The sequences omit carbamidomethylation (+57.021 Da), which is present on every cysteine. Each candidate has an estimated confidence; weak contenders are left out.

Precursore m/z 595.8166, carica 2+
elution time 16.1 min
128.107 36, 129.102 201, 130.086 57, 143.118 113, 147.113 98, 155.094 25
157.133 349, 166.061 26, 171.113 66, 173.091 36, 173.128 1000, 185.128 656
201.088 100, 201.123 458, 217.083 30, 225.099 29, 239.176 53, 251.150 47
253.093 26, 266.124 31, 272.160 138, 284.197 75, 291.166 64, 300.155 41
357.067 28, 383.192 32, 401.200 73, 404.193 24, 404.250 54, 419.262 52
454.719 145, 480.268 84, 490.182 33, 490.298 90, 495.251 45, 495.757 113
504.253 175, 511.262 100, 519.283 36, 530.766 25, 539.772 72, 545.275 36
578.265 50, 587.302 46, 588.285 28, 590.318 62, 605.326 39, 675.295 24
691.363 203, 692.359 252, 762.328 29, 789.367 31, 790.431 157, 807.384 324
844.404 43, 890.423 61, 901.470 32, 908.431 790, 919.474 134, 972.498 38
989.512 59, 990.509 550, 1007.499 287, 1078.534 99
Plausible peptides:
#1 TVAEVTADKQ[Deamidated]K (95%)
Mass error: -0.3 ppm | Explained intensity: 42% | Bond coverage: 7 of 10 | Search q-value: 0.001 | Neutral mass: 1189.619 Da | Order not shown by the fragments: T1-V2, A7-D8, K9-Q10
Labelled peaks: a2 173.128, y9 990.509, b2 201.123, y6 691.363, y1-H2O 129.102, y7 790.431, b3 272.160, y8 919.474, y9 2+ 495.757, y1 147.113, b4 401.200, y5 590.318, y1-NH3 130.086, y3 404.250, precursor-NH3 2+ 587.302, internal VAE 300.155, y9-H2O 972.498, b4-H2O 383.192, y8-H2O 901.470

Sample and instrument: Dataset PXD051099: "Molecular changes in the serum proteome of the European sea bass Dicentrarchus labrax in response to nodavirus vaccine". The analysed material came from Dicentrarchus labrax. Sample conditions: material: blood serum. Peptides were produced with trypsin as the protease. The mass spectrometer was Orbitrap Exploris 480.